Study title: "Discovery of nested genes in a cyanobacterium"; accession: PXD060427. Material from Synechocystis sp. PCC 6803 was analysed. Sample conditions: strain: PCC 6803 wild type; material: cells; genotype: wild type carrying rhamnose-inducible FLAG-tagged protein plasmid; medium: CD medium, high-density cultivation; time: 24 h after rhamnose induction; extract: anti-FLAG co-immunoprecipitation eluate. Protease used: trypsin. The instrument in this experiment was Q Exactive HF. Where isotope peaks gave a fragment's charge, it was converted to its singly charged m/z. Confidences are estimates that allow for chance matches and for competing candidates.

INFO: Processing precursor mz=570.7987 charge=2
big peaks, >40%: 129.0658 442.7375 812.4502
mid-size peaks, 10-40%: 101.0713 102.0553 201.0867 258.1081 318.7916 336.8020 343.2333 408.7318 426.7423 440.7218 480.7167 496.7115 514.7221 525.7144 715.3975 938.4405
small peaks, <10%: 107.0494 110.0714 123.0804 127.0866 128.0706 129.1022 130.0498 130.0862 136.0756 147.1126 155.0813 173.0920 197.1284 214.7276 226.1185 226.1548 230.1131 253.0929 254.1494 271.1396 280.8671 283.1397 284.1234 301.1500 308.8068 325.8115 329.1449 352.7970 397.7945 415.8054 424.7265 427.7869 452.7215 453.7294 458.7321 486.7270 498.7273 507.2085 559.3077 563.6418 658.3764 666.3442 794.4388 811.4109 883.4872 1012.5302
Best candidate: GAEAPGVSEPVK
Confidence in the match: 99%
Mass error: +0.5 ppm
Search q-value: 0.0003
Species: Synechocystis sp.
Precursor neutral mass: 1139.583 Da
Labelled peaks: y1 147.1126, y3 343.2333, y5 559.3077, y6 658.3764, y7 715.3975, y8 812.4502, y9 883.4872, y10 1012.5302, b2 129.0658, b3 258.1081, b4 329.1449, y1-H2O 129.1022, y1-NH3 130.0862, y8-H2O 794.4388, a2 101.0713, a3 230.1131, a4 301.1500, int. PG-CO 127.0866, int. PG 155.0813, int. AE-CO 173.0920, int. PV 197.1284, int. AE 201.0867, int. APG 226.1185, int. PGV 254.1494, immonium E 102.0553